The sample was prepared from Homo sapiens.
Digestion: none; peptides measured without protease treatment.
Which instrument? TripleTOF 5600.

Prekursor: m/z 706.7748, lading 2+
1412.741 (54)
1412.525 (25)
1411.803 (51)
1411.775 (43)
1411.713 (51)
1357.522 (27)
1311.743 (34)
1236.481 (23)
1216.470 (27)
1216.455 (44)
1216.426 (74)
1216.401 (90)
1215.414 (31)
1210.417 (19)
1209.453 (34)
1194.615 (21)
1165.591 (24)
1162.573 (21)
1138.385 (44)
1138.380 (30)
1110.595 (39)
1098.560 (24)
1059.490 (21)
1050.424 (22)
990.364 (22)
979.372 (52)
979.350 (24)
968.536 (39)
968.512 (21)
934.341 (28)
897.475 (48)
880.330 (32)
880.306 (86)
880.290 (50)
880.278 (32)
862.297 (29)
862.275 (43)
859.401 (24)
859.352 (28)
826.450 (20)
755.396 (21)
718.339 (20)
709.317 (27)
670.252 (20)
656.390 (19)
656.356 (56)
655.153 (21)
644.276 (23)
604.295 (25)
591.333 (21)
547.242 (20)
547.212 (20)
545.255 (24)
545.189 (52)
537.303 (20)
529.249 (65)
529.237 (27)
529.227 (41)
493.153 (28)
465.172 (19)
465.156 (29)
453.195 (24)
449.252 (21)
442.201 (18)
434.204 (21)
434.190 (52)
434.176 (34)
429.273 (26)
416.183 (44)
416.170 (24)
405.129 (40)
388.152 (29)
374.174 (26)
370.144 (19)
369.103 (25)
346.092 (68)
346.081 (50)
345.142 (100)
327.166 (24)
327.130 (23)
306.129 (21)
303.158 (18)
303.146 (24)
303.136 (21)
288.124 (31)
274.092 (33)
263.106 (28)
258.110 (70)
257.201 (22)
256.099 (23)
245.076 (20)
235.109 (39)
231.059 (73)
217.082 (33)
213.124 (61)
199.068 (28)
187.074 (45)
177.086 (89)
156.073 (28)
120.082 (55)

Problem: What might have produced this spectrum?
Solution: DDDFDSNAVAGESA
Confidence: high, 99%

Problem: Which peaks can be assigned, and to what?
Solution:
y4-H2O	345.142
y2	177.086
b2	231.059
int. AGE	258.110
b3	346.092
F immonium	120.082
b9	979.372
y5	434.190
b8	880.290
y5-H2O	416.183
b8-H2O	862.275
y3-H2O	288.124
b4	493.153
y7	604.295
b12	1236.481
y11-NH3	1050.424
y3	306.129
y8	718.339

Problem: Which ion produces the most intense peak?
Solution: m/z 345.142 is assigned as y4-H2O, that is, the last 4 residues (GESA), charge 1+ after loss of water.

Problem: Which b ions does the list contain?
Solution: b2, b3, b4, b8, b9 and b12.